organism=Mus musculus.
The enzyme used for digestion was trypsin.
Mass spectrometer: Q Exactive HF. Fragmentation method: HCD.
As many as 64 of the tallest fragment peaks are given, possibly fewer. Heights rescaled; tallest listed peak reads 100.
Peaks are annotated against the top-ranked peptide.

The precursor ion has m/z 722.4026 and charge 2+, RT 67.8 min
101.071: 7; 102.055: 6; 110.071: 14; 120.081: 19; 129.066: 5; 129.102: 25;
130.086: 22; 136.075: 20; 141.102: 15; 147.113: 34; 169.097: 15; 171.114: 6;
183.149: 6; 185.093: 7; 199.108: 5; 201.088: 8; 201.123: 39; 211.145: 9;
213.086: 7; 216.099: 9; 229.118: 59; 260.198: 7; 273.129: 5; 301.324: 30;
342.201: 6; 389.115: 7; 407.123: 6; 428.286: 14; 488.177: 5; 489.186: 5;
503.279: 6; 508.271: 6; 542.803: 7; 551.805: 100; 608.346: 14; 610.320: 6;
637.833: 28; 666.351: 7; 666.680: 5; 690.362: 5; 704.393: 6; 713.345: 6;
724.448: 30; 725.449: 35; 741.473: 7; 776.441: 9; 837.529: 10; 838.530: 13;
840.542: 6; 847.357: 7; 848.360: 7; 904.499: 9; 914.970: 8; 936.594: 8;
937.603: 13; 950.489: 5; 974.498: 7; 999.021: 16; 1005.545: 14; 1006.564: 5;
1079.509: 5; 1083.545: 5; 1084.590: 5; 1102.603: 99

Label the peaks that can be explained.
147.113 y1 +K
776.441 y6
904.499 y7 +Q
1005.545 y8 +T
503.279 y8²⁺
1102.603 y9 +P
551.805 y9²⁺
608.346 y10²⁺ +I
229.118 b2 +DI
342.201 b3 +I
1083.545 b9
129.102 y1-H2O
130.086 y1-NH3
1084.590 y9-H2O
542.803 y9-H2O²⁺
201.123 a2
171.114 int PT-CO
183.149 int IP-CO
199.108 int PT
211.145 int IP
101.071 immonium Q

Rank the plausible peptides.
DIIPTQMQRLTK
Est. probability: 0.99

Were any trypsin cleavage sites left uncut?
1, on the C-terminal side of R9.

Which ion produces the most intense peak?
m/z 551.805 is labelled y9²⁺, which refers to the last 9 residues (PTQMQRLTK), charge 2+.